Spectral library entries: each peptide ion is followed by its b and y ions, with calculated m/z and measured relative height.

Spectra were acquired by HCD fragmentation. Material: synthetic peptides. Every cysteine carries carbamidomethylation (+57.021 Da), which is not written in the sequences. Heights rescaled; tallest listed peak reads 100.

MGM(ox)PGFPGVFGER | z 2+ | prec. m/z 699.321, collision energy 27
175.119 2 y1
189.069 4 b2
336.105 28 b3
361.183 3 y3
490.179 2 b5
508.251 4 y4
531.772 21 y10++
605.290 9 y11++
637.247 15 b6
664.341 2 y6
761.394 62 y7
890.390 1 b9
908.462 6 y8
965.484 7 y9
1062.537 100 y10

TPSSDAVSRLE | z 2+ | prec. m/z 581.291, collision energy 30
148.060 31 y1
199.108 34 b2
261.145 21 y2
286.140 9 b3
373.172 7 b4
417.246 5 y3
451.222 8 b9++
488.199 7 b5
504.278 33 y4
507.764 7 b10++
530.767 100 y10++
559.236 3 b6
603.346 24 y5
658.304 3 b7
674.383 29 y6
789.410 35 y7
876.442 38 y8
901.437 6 b9
963.474 69 y9
1060.527 6 y10

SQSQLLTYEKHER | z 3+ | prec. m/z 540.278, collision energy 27
175.119 2 y1
216.098 31 b2
303.130 2 b3
431.214 2 y6++
441.220 5 y3
481.738 6 y7++
538.280 10 y8++
569.315 3 y4
594.822 13 y9++
658.852 11 y10++
698.358 2 y5
702.367 100 y11++
766.397 1 y12++
861.421 3 y6
962.469 6 y7
1075.553 3 y8
1188.637 1 y9

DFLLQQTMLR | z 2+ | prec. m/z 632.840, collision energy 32
175.119 20 y1
263.103 100 b2
288.203 9 y2
376.187 53 b3
388.708 4 y6++
419.243 9 y3
445.250 2 y7++
489.271 5 b4
520.291 22 y4
648.350 46 y5
776.408 99 y6
846.436 1 b7
889.492 78 y7
1002.576 23 y8

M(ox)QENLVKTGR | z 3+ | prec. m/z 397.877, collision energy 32
175.119 9 y1
231.145 11 y4++
232.140 14 y2
276.101 4 b2
280.679 8 y5++
333.188 69 y3
337.221 7 y6++
394.243 13 y7++
405.144 2 b3
458.764 13 y8++
461.283 100 y4
519.187 7 b4
522.793 2 y9++
560.352 35 y5
632.271 6 b5
673.436 7 y6
787.478 4 y7

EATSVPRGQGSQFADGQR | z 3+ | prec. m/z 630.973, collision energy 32
175.119 3 y1
201.087 7 b2
302.135 1 b3
360.199 23 y3
475.226 10 y4
546.263 17 y5
693.331 29 y6
702.342 100 y13++
751.877 15 y14++
795.393 29 y15++
821.390 5 y7
845.916 35 y16++
881.435 3 y17++
1150.524 1 y11

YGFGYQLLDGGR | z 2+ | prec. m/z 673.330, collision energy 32
175.119 6 y1
221.092 36 b2
232.140 3 y2
289.162 70 y3
368.160 11 b3
379.711 1 y7++
404.189 40 y4
425.182 13 b4
461.243 3 y8++
517.273 57 y5
563.288 6 y10++
588.245 3 b5
630.357 76 y6
716.304 2 b6
758.416 68 y7
921.479 38 y8
978.500 100 y9
1125.569 16 y10
1182.590 28 y11

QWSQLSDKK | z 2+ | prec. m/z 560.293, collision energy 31
147.113 30 y1
275.208 85 y2
315.145 11 b2
390.235 10 y3
402.177 13 b3
403.224 17 y7++
477.267 47 y4
487.241 12 b8++
496.264 4 y8++
590.351 48 y5
718.409 16 y6
805.441 100 y7
973.474 5 b8
991.521 18 y8

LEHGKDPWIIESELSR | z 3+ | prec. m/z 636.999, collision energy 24
175.119 4 y1
243.134 14 b2
262.151 6 y2
360.680 1 y6++
375.235 9 y3
380.193 9 b3
389.198 2 b7++
417.222 13 y7++
473.764 4 y8++
482.238 42 b8++
504.278 11 y4
538.780 100 b9++
591.310 58 y5
595.322 41 b10++
615.330 10 y10++
659.843 20 b11++
680.336 9 b6
703.359 6 b12++
720.352 81 y6
736.891 1 y12++
765.402 12 y13++
767.880 3 b13++
777.389 2 b7
824.422 3 b14++
833.436 85 y7
833.931 15 y14++
946.520 19 y8
963.468 13 b8
1076.552 13 b9
1132.600 1 y9
1189.636 1 b10
1229.652 1 y10

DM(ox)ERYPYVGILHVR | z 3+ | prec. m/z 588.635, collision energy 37
175.119 36 y1
206.127 10 y3++
262.669 10 y4++
263.070 2 b2
274.187 11 y2
274.610 3 b4++
319.211 3 y5++
347.722 7 y6++
356.142 10 b5++
397.256 3 y7++
404.668 12 b6++
411.246 32 y3
486.200 3 b7++
524.330 44 y4
548.213 12 b4
564.245 2 b9++
637.414 15 y5
686.896 2 y11++
694.436 100 y6
711.277 44 b5
751.417 5 y12++
793.504 30 y7
956.568 6 y8
971.393 25 b7
1127.483 10 b9
1240.567 2 b10

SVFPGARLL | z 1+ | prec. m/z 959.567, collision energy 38
187.108 95 b2
245.186 25 y2
334.176 40 b3
401.287 24 y3
472.324 11 y4
626.398 98 y6
715.389 100 b7
773.467 22 y7
828.473 18 b8
872.535 11 y8

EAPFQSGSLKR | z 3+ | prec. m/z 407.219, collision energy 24
175.119 3 y1
201.087 7 b2
324.195 20 y6++
388.225 20 y7++
461.759 60 y8++
510.285 100 y9++
560.352 7 y5
647.383 20 y6
775.442 17 y7
922.510 3 y8

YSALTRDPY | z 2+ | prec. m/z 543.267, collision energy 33
182.081 8 y1
251.103 23 b2
279.134 19 y2
322.140 7 b3
382.701 3 y6++
394.161 3 y3
452.730 1 b8++
550.262 11 y4
651.310 68 y5
692.373 2 b6
764.394 52 y6
807.400 15 b7
835.431 100 y7
904.452 11 b8
922.463 82 y8